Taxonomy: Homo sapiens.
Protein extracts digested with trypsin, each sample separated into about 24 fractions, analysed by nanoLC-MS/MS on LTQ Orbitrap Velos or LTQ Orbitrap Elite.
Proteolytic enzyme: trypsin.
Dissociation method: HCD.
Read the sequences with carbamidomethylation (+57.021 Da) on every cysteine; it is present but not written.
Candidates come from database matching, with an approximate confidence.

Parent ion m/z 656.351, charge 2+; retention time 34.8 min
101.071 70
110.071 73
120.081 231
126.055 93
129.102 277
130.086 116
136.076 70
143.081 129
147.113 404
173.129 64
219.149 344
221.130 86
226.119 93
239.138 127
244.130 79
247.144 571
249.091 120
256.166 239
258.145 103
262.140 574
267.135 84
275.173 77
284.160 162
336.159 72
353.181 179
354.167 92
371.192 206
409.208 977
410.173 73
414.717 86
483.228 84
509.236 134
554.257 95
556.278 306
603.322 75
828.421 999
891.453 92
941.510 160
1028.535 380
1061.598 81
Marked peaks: 147.113 y1 +K | 275.173 y2 +Q | 828.421 y7 | 414.717 y7^2 | 941.510 y8 +L | 1028.535 y9 +S | 284.160 b2 +(+42.01)-QL | 371.192 b3 +S | 129.102 y1-H2O | 130.086 y1-NH3 | 258.145 y2-NH3 | 267.135 b2-NH3 | 353.181 b3-H2O | 354.167 b3-NH3 | 143.081 a1 | 256.166 a2 | 226.119 int(PQ) | 554.257 int(PQQEA) | 101.071 imm(Q)
Peptide call: (+42.01)-QLSLPQQEAQK (99%)
Modifications: acetylation on the N-terminus
Chemical formula: C56H94N16O20
Theoretical neutral mass: 1310.6830 Da
Matched intensity: 48%
Cleavages seen: 5 of 10
Protein match: AP-2 complex subunit alpha-1 (AP2A1, O95782)
Protein positions: 881-891
Organism: Homo sapiens